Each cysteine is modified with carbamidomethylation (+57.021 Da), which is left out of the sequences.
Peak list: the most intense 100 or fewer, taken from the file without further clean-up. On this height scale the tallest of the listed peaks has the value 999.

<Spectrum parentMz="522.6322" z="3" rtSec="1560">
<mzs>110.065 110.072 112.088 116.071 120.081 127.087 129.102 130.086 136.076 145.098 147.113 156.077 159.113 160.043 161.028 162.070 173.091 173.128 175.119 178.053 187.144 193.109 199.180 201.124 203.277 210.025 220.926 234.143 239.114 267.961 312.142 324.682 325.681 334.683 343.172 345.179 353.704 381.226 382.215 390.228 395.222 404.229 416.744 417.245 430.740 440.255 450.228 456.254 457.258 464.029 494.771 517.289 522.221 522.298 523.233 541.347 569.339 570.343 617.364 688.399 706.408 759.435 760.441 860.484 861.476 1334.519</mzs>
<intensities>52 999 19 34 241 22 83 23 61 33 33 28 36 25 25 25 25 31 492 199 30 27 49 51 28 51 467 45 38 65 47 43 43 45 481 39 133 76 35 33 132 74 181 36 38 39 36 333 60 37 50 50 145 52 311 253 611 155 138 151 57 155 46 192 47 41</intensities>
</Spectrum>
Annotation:
175.119,y_1 +R
617.364,y_5
688.399,y_6 +A
759.435,y_7 +A
860.484,y_8 +T
430.740,y_8++
343.172,b_3 +RAD
456.254,b_4 +L
569.339,b_5 +I
706.408,b_6 +H
353.704,b_6++
404.229,b_7++ +T
395.222,b_7-H2O++
541.347,a_5
145.098,int(TA-CO)
173.091,int(TA)
239.114,int(HT)
345.179,int(TAAT)
110.072,imm. H
112.088,imm. R-NH3
457.258,b_4 isotope
570.343,b_5 isotope
760.441,y_7 isotope
Candidate sequences:
1. RADLIHTAATILDR, probability 0.99
Mods: none
Precursor error: +4.0 ppm
Matched intensity: 60%
Stretches of unproven order: R1-D3, T10-D13

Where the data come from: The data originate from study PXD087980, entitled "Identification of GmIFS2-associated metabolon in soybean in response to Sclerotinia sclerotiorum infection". Sample: Glycine max. Enzyme used for proteolysis: trypsin. Acquired on Q Exactive.